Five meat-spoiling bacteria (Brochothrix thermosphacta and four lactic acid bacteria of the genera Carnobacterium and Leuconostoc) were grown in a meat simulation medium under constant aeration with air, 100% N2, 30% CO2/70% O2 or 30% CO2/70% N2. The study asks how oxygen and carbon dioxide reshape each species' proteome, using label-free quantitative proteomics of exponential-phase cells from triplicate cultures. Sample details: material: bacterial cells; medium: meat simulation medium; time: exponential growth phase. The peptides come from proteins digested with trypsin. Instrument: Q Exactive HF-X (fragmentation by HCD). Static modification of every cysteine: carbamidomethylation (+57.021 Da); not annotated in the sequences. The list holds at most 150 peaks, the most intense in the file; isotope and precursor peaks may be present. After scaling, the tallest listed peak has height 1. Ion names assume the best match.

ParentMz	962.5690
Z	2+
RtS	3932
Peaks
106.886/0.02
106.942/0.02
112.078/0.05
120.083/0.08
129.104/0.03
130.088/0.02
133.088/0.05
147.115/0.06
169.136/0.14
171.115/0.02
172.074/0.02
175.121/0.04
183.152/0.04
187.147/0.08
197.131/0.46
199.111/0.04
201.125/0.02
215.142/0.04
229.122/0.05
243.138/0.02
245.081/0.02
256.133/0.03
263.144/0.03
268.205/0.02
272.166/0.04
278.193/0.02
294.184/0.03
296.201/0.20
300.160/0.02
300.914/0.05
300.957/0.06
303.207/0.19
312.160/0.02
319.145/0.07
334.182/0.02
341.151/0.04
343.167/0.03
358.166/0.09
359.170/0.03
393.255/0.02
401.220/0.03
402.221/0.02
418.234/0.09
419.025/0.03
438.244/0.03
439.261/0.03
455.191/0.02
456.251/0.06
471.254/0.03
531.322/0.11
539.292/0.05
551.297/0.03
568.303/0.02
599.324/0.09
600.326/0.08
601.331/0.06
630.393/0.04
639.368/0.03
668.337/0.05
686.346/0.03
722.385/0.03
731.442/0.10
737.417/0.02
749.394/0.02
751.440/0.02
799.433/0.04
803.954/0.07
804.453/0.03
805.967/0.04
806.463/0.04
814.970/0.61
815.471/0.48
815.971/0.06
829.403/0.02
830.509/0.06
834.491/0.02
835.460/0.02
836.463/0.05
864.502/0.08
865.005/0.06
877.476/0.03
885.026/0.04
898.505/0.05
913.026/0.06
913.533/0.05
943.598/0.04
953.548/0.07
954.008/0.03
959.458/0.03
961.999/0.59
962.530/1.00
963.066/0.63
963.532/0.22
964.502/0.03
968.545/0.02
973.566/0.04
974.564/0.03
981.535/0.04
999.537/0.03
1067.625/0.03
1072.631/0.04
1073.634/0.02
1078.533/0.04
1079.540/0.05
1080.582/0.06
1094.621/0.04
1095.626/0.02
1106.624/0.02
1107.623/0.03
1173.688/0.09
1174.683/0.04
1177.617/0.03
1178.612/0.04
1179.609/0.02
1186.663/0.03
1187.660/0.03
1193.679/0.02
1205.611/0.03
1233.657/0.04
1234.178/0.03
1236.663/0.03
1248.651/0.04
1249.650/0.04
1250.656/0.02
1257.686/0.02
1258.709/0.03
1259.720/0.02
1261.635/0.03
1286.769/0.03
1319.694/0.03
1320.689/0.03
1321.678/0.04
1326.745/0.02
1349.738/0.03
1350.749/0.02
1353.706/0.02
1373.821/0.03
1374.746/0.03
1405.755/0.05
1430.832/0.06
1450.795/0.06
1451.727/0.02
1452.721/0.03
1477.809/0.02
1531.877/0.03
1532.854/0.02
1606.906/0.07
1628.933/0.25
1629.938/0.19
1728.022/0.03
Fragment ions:
m/z 147.115: y1 +K
m/z 303.207: y2 +K(fo)
m/z 418.234: y3 +D
m/z 531.322: y4 +L
m/z 630.393: y5 +V
m/z 731.442: y6 +T
m/z 830.509: y7 +V
m/z 943.598: y8 +L
m/z 1072.631: y9 +E
m/z 1173.688: y10 +T
m/z 1286.769: y11 +L
m/z 1373.821: y12 +S
m/z 1430.832: y13 +G
m/z 1531.877: y14 +T
m/z 1628.933: y15 +P
m/z 814.970: y15(2+)
m/z 1728.022: y16 +V
m/z 864.502: y16(2+)
m/z 913.026: y17(2+) +P
m/z 197.131: b2 +VP
m/z 296.201: b3 +V
m/z 393.255: b4 +P
m/z 751.440: b8
m/z 981.535: b10 +TE
m/z 1094.621: b11 +L
m/z 1193.679: b12 +V
m/z 129.104: y1-H2O
m/z 130.088: y1-NH3
m/z 805.967: y15-H2O(2+)
m/z 806.463: y15-NH3(2+)
m/z 278.193: b3-H2O
m/z 834.491: b9-H2O
m/z 169.136: a2
m/z 268.205: a3
m/z 953.548: parent-H2O(2+)
m/z 171.115: int(PT-CO)
m/z 187.147: int(LT-CO)
m/z 199.111: int(PT)
m/z 201.125: int(SL)
m/z 215.142: int(LT)
m/z 229.122: int(LD)
m/z 243.138: int(EL)
m/z 256.133: int(PTG)
m/z 294.184: int(PVP)
m/z 343.167: int(PTGS)
m/z 456.251: int(PTGSL)
m/z 539.292: int(PVPTGS)
m/z 815.471: y15(2+) iso1
m/z 815.971: y15(2+) iso2
m/z 865.005: y16(2+) iso1
m/z 913.533: y17(2+) iso1
m/z 1073.634: y9 iso1
m/z 1095.626: b11 iso1
m/z 1174.683: y10 iso1
m/z 1629.938: y15 iso1
Top hit: VPVPTGSLTELVTVLDK(fo)K
Probability correct: 0.90
Alternative assignments: -
Molecular formula: C87H150N20O28 | Theoretical neutral mass: 1923.0928 Da | Intensity explained: 45% | Bond coverage: 17 of 17 | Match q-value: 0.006 | Neutral mass: 1923.123 Da | Stretches of unproven order: none